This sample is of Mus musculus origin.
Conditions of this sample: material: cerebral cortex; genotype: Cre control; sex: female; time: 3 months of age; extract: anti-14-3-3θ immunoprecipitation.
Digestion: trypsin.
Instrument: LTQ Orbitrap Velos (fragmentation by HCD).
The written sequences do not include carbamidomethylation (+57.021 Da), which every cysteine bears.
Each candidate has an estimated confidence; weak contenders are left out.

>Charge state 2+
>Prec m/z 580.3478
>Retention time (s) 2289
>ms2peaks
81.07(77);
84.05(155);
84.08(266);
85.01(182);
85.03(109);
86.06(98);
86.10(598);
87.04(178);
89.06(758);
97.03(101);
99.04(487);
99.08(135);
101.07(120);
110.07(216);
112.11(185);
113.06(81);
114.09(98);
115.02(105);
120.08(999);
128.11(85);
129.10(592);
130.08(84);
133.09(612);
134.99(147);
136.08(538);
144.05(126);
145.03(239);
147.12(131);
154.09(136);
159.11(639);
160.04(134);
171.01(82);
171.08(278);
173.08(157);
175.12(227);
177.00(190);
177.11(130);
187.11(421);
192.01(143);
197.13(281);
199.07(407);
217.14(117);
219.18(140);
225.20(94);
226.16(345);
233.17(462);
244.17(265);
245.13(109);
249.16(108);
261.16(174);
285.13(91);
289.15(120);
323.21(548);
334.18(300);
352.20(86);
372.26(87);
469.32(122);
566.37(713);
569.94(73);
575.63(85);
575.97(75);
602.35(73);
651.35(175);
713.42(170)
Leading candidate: SVFLFPPKPK (tentative) or SVFIFPPKPK (tentative)
The sequence fits with Ile and with Leu.
Annotated peaks for the first candidate:
ion	m/z
F immonium	120.08
y5+	566.37
a2+	159.11
L/I immonium	86.10
y1-H2O+	129.10
internal PPK	323.21
b2+	187.11
y2-H2O+	226.16
b3+	334.18
K-NH3 immonium	84.08
y2+	244.17
y6+	713.42
y1+	147.12
y4+	469.32
y3+	372.26
y1-NH3+	130.08